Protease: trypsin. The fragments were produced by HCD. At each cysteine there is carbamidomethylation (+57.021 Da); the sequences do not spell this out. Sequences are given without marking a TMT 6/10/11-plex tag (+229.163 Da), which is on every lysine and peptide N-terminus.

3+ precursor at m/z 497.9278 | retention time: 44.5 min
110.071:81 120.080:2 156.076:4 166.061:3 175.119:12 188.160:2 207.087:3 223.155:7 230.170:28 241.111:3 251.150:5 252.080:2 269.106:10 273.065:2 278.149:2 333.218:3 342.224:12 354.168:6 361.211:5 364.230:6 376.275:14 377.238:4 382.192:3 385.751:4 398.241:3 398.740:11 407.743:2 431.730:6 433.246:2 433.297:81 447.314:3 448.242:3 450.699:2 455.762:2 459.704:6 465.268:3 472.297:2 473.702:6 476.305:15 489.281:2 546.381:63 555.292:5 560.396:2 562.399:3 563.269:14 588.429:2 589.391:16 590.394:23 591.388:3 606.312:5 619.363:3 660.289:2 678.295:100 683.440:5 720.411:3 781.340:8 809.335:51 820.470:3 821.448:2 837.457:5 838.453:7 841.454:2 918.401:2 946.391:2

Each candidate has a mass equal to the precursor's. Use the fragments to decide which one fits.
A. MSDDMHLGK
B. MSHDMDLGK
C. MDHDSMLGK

A: MSDDMHLGK.

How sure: 0.99
Peak labels:
110.071	Imm-H
223.155	internal HL-28
230.170	cleaved tag
241.111	internal MH-28
251.150	internal HL
269.106	internal MH
333.218	a1
342.224	y4^2
361.211	b1
376.275	y1
382.192	internal MHL
407.743	y5^2
433.297	y2
448.242	b2
473.702	b6^2
546.381	y3
563.269	b3
660.289	b4-18
678.295	b4
683.440	y4
781.340	a5
809.335	b5
918.401	a6
946.391	b6